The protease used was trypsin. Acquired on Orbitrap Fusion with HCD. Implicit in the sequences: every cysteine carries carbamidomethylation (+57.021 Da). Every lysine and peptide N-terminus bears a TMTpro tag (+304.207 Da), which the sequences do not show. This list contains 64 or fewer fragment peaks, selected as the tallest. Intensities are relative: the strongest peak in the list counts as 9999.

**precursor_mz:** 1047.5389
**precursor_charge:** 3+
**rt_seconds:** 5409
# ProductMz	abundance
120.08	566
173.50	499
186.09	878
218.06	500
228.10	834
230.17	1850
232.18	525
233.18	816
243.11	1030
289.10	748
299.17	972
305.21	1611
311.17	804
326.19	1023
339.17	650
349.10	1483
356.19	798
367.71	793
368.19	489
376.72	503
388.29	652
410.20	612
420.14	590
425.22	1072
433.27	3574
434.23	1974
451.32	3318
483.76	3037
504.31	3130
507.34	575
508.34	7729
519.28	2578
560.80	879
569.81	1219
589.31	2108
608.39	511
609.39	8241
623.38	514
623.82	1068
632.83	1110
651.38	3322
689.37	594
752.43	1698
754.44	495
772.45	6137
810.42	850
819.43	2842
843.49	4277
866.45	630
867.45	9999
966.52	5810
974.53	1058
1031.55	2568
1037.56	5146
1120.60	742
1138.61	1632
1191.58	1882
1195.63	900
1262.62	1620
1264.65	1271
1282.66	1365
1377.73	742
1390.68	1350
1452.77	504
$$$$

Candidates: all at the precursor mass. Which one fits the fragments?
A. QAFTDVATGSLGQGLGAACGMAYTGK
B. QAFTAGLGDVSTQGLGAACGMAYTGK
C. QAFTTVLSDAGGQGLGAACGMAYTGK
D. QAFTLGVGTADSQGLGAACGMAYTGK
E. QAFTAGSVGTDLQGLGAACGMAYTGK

Best fit: A

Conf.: near certain, 99%
Ions assigned:
ion	m/z
imm. F	120.08
GQ internal	186.09
CG internal	218.06
GQG internal	243.11
ACG internal	289.10
LGQ internal	299.17
whole tag	305.21
CGM internal	349.10
LGQG internal	356.19
ACGM internal	420.14
b1	433.27
y1	451.32
b2	504.31
y2	508.34
y3	609.39
a3	623.38
b3	651.38
b4	752.43
y4-H2O	754.44
y4	772.45
y5	843.49
b5	867.45
b6	966.52
y6	974.53
y7	1031.55
b7	1037.56
b8-H2O	1120.60
b8	1138.61
y8	1191.58
b9	1195.63
y9	1262.62
b10-H2O	1264.65
b10	1282.66
b11-H2O	1377.73
y11	1390.68
b12	1452.77